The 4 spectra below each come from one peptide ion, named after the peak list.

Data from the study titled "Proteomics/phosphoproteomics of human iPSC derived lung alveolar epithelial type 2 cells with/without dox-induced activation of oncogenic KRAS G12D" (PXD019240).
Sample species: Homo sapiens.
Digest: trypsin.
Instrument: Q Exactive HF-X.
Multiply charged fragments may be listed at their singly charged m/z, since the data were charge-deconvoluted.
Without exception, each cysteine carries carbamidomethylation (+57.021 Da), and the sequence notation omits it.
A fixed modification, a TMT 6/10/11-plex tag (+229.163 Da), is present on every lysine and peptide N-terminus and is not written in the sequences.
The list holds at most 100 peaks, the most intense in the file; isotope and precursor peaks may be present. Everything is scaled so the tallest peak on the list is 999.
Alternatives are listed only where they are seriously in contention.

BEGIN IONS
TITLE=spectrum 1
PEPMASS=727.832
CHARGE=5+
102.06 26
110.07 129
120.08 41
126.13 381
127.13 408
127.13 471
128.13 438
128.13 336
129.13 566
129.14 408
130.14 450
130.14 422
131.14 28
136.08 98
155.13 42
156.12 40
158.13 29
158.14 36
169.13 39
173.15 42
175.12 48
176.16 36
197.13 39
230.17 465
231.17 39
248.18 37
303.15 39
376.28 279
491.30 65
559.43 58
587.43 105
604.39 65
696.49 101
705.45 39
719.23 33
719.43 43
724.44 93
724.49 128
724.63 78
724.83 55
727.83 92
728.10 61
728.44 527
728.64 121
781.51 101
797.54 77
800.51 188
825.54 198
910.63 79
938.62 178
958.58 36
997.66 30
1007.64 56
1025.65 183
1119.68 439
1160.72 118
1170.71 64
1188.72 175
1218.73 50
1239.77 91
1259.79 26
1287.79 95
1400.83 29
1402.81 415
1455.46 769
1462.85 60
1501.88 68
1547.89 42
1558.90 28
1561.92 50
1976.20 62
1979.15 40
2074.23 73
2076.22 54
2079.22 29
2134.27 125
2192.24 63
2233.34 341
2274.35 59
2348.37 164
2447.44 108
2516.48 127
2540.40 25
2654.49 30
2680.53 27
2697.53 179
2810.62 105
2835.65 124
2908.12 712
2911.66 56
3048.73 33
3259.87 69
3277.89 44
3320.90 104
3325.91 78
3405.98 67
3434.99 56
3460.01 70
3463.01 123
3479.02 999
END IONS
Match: KHTLSYVDVGTGKVTLEYRPVIDK, 0.99
Modifications: only the fixed ones
Monoisotopic mass: 3634.1269 Da
Share of listed intensity explained: 67%
Observed mass: 3634.124 Da
Peak labels:
102.06: imm. E
110.07: imm. H
126.13: reporter ion
127.13: reporter ion
127.13: reporter ion
128.13: reporter ion
128.13: reporter ion
129.13: reporter ion
129.14: reporter ion
130.14: reporter ion
130.14: reporter ion
131.14: reporter ion
136.08: imm. Y
169.13: PV-CO internal
197.13: PV internal
230.17: cleaved tag
231.17: cleaved tag iso1
376.28: y1
491.30: y2
559.43: a1
587.43: b1
604.39: y3
696.49: a2
724.44: parent-NH3^5
724.49: b2
724.63: parent-NH3^5 iso1
724.83: parent-NH3^5 iso2
727.83: parent^5
797.54: a3
800.51: y5
825.54: b3
910.63: a4
938.62: b4
997.66: a5
1007.64: b5-H2O
1025.65: b5
1119.68: y7
1160.72: a6
1170.71: b6-H2O
1188.72: b6
1259.79: a7
1287.79: b7
1402.81: b8
1462.85: y10
1501.88: b9
1558.90: b10
1561.92: y11
1976.20: y13
2074.23: b13
2134.27: y15
2233.34: y16
2274.35: b15
2348.37: y17
2447.44: y18
2516.48: b17
2697.53: y20
2810.62: y21
2835.65: b19
2911.66: y22
3048.73: y23
3259.87: b23

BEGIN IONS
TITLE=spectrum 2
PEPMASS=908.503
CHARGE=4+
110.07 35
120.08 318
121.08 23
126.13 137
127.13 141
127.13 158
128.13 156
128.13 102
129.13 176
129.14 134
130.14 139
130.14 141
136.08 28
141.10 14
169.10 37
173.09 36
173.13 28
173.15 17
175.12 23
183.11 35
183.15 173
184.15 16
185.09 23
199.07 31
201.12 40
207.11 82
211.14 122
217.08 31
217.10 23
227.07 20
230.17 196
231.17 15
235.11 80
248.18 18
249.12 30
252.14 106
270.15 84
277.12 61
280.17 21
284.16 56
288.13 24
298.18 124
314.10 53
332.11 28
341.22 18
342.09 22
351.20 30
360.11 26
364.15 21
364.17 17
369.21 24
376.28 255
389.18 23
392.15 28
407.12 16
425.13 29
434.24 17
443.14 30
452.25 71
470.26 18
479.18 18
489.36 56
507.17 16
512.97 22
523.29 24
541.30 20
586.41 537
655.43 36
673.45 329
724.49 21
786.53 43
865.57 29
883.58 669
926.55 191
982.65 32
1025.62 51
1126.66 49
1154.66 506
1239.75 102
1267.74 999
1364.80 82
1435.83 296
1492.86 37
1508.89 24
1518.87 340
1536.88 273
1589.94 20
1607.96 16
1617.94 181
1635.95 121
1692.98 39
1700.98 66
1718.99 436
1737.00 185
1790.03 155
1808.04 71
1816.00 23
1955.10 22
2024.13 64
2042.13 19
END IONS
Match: HKSDVEIPATVTAFSFEDDTVPLSPLK, 0.99
Modifications: only the fixed ones
Monoisotopic mass: 3629.9801 Da
Share of listed intensity explained: 94%
Observed mass: 3629.983 Da
Peak labels:
110.07: imm. H
120.08: imm. F
121.08: imm. F iso1
126.13: reporter ion
127.13: reporter ion
127.13: reporter ion
128.13: reporter ion
128.13: reporter ion
129.13: reporter ion
129.14: reporter ion
130.14: reporter ion
130.14: reporter ion
141.10: PA-CO internal
169.10: PA internal
173.09: AT internal
173.13: TV-CO internal
183.11: TV-H2O internal
183.15: IP-CO internal
184.15: IP-CO internal iso1
185.09: SP internal
199.07: DT-H2O internal
201.12: TV internal
207.11: FS-CO internal
211.14: IP internal
217.08: DT internal
217.10: FS-H2O internal
230.17: cleaved tag
231.17: cleaved tag iso1
235.11: FS internal
249.12: FE-CO internal
252.14: PAT-H2O internal
270.15: PAT internal
277.12: FE internal
280.17: TVP-H2O internal
298.18: TVP internal
314.10: DDT-H2O internal
332.11: DDT internal
342.09: EDD-H2O internal
360.11: EDD internal
364.15: SFE internal
369.21: PATV internal
376.28: y1
392.15: FED internal
470.26: PATVT internal
479.18: SFED internal
489.36: y2
507.17: FEDD internal
512.97: b10^3
541.30: PATVTA internal
586.41: y3
655.43: y4-H2O
673.45: y4
724.49: b2
786.53: y5
865.57: y6-H2O
883.58: y6
926.55: b4
982.65: y7
1025.62: b5
1126.66: a6
1154.66: b6
1239.75: a7
1267.74: b7
1364.80: b8
1435.83: b9
1508.89: a10
1518.87: b10-H2O
1536.88: b10
1607.96: a11
1617.94: b11-H2O
1635.95: b11
1718.99: b12-H2O
1737.00: b12
1790.03: b13-H2O
1808.04: b13
1816.00: parent^2
1955.10: b14
2024.13: b15-H2O
2042.13: b15

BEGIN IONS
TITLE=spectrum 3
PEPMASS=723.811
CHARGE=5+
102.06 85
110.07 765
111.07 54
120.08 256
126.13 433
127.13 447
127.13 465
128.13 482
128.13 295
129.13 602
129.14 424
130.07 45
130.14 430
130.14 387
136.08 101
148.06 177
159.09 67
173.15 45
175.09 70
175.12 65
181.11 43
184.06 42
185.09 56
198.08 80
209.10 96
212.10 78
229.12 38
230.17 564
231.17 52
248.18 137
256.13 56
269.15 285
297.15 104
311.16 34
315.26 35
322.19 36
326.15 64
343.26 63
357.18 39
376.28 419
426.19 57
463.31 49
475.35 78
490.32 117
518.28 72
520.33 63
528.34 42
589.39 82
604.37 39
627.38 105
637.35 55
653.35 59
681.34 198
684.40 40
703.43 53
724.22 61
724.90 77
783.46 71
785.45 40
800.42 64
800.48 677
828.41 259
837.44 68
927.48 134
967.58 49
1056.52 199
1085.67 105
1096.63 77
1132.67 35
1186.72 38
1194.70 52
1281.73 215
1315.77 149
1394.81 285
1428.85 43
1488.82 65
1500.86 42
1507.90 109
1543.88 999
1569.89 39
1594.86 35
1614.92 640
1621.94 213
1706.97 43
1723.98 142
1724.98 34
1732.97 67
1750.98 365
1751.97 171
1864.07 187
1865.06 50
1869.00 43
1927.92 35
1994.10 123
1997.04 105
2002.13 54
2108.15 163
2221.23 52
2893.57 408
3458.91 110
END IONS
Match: LGQAEKTELDAHLENLLSKAECTK, 0.99
Modifications: only the fixed ones
Monoisotopic mass: 3614.0161 Da
Share of listed intensity explained: 65%
Observed mass: 3614.019 Da
Peak labels:
102.06: imm. E
110.07: imm. H
111.07: imm. H iso1
126.13: reporter ion
127.13: reporter ion
127.13: reporter ion
128.13: reporter ion
128.13: reporter ion
129.13: reporter ion
129.14: reporter ion
130.14: reporter ion
130.14: reporter ion
181.11: AH-CO internal
209.10: AH internal
229.12: LD internal
230.17: cleaved tag
231.17: cleaved tag iso1
315.26: a1
322.19: AHL internal
343.26: b1
357.18: LEN internal
376.28: y1
528.34: b3
637.35: y3
837.44: y5
1085.67: b6
1186.72: b7
1194.70: y6
1281.73: y7
1315.77: b8
1394.81: y8
1428.85: b9
1507.90: y9
1543.88: b10
1614.92: b11
1621.94: y10
1732.97: y11-H2O
1750.98: y11
1751.97: y11 iso1
1864.07: y12
1865.06: y12 iso1
1994.10: b14
2108.15: b15
2221.23: b16

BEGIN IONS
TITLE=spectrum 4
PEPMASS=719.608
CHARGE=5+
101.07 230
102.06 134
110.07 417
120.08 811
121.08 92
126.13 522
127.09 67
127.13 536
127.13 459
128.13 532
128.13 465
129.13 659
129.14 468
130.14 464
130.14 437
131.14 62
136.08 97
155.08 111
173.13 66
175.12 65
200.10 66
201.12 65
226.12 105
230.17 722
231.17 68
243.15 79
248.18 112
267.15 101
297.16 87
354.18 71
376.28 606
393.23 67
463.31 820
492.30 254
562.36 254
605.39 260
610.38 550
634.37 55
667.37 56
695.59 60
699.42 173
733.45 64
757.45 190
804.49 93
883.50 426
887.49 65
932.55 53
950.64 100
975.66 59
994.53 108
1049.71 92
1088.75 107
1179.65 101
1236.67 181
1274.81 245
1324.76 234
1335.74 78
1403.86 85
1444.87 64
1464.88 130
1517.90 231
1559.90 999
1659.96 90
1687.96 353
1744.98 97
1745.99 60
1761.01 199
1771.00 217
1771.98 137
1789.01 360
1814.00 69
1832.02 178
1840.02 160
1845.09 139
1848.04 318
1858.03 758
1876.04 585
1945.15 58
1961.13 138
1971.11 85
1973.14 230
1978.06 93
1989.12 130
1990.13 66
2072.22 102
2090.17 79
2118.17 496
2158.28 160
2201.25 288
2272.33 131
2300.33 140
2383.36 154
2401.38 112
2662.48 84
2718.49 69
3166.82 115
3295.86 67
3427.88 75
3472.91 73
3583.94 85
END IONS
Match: YVLQAQIDKESDEVNEGELKEIK, 0.99
Modifications: only the fixed ones
Monoisotopic mass: 3593.0011 Da
Share of listed intensity explained: 37%
Observed mass: 3593.004 Da
Peak labels:
101.07: imm. Q
102.06: imm. E
126.13: reporter ion
127.13: reporter ion
127.13: reporter ion
128.13: reporter ion
128.13: reporter ion
129.13: reporter ion
129.14: reporter ion
130.14: reporter ion
130.14: reporter ion
131.14: reporter ion
136.08: imm. Y
230.17: cleaved tag
231.17: cleaved tag iso1
376.28: y1
393.23: b1
492.30: b2
605.39: b3
733.45: b4
804.49: b5
932.55: b6
975.66: y4
1088.75: y5
1274.81: y7
1403.86: y8
1517.90: b9
1978.06: b13
2662.48: y17